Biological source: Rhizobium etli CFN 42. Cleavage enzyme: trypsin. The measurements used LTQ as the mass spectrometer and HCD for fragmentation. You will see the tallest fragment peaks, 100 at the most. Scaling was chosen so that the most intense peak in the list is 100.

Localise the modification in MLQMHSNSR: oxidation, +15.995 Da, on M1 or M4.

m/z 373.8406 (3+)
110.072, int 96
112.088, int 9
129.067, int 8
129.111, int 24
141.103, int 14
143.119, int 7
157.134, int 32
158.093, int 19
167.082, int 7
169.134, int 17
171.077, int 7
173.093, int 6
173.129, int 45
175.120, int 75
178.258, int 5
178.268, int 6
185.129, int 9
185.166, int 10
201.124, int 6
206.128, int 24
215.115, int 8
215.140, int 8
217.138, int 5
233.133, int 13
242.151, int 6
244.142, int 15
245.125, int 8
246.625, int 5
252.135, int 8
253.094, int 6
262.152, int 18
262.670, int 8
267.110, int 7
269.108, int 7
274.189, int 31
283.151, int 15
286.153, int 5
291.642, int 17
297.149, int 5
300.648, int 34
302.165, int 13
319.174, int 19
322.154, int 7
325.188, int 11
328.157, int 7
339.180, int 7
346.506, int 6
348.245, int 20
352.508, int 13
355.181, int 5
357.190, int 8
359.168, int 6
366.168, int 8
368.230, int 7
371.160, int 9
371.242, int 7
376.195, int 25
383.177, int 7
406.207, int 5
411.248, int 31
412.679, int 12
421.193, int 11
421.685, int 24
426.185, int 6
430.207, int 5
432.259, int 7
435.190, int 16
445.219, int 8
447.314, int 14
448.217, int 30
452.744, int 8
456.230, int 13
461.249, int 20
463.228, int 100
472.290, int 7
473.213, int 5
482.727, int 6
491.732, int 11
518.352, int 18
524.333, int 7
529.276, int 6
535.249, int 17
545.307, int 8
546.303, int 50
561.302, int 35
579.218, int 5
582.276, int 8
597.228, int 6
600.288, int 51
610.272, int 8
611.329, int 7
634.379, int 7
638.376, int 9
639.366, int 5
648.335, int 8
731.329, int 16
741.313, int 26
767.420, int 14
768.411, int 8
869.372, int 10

The evidence from y6 2+ at 366.168 and y6 at 731.329 fits M1 and not M4. The location is M1: M(ox)LQMHSNSR.

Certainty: 0.98
Matched peaks: 175.120 (y1) | 262.152 (y2) | 376.195 (y3) | 463.228 (y4) | 600.288 (y5) | 300.648 (y5 2+) | 731.329 (y6) | 366.168 (y6 2+) | 158.093 (y1-NH3) | 244.142 (y2-H2O) | 245.125 (y2-NH3) | 359.168 (y3-NH3) | 445.219 (y4-H2O) | 582.276 (y5-H2O) | 291.642 (y5-H2O 2+) | 421.193 (y7-H2O 2+) | 421.685 (y7-NH3 2+) | 325.188 (b3-CH4SO) | 456.230 (b4-CH4SO) | 233.133 (a2) | 352.508 (precursor-CH4SO 3+) | 110.072 (immonium H) | 112.088 (immonium R-NH3)
Apparently also in the isolation window: TNHENIHVR/3 at m/z 373.86, with 274.189 (y2) | 411.248 (y3) | 524.333 (y4) | 638.376 (y5) | 767.420 (y6)